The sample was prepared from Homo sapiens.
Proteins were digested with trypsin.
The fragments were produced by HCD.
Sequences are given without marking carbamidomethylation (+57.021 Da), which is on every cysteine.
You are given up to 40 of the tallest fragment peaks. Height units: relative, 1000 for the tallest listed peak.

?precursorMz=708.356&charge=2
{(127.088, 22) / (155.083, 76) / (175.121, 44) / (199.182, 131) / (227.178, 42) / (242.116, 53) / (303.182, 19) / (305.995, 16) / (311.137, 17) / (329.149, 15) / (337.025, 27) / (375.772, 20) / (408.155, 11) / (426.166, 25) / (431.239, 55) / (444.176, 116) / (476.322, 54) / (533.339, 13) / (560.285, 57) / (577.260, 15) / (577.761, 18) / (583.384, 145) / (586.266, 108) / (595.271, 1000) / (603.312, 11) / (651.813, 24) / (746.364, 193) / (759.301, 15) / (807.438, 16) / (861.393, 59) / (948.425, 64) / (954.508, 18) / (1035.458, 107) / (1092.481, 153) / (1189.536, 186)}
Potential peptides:
1. LLPGSSDWEQQR 0.99
Chemical formula: C61H94N18O21 | Monoisotopic mass: 1414.6841 Da | Bonds covered: 11 of 11 | Protein: Tubulin polyglutamylase TTLL7 (TTLL7, Q6ZT98) | Precursor neutral mass: 1414.697 Da | Residues the ladder does not order: none
Peak assignments: 127.088 = int(PG-CO) | 155.083 = int(PG) | 175.121 = y1 | 199.182 = a2 | 227.178 = b2 | 242.116 = int(PGS) | 303.182 = y2 | 329.149 = int(PGSS) | 431.239 = y3 | 444.176 = int(PGSSD) | 560.285 = y4 | 586.266 = y10-H2O++ | 595.271 = y10++ | 651.813 = y11++ | 746.364 = y5 | 861.393 = y6 | 948.425 = y7 | 1035.458 = y8 | 1092.481 = y9 | 1189.536 = y10